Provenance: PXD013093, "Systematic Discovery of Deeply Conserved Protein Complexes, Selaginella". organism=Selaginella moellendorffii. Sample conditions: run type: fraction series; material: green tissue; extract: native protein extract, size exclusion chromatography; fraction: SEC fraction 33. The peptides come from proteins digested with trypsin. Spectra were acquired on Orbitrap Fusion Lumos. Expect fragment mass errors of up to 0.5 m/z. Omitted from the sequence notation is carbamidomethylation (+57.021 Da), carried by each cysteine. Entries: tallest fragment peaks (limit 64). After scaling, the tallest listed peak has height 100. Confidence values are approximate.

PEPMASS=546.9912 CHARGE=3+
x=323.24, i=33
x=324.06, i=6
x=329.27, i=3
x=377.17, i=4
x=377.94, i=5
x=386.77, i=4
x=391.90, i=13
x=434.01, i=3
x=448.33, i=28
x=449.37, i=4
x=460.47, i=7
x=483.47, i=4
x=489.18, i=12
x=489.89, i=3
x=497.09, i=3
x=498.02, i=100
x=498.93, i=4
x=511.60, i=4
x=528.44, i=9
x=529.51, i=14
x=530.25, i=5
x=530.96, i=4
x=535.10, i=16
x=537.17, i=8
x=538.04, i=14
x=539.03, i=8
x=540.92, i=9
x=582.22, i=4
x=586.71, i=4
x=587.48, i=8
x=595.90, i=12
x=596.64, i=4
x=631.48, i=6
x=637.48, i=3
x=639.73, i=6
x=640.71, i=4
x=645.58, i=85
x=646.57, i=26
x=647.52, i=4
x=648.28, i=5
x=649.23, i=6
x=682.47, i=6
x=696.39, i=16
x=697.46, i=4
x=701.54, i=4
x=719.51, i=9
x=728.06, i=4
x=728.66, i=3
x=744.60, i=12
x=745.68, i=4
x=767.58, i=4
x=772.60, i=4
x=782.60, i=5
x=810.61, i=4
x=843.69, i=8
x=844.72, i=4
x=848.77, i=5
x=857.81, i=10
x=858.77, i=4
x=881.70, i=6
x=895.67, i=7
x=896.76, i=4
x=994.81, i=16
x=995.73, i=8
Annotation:
323.24,y5++
391.90,b7++
448.33,b8++
489.18,b9-H2O++
498.02,b9++
528.44,a5+
645.58,y5+
646.57,y5+ isotope
728.06,y12++
744.60,y6+
745.68,y6+ isotope
782.60,b7+
857.81,y7+
858.77,y7+ isotope
895.67,b8+
896.76,b8+ isotope
994.81,b9+
995.73,b9+ isotope
Proposed peptides: {"AIKENPELVPFLLR": "good, 90%"}
Mods: none | Theoretical neutral mass: 1637.9505 Da | Mass error: +0.8 ppm | Intensity explained: 58% | Bonds covered: 4 of 13 | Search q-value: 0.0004 | Order not fixed by the main ion series: A1-I2, K3-E7, P10-R14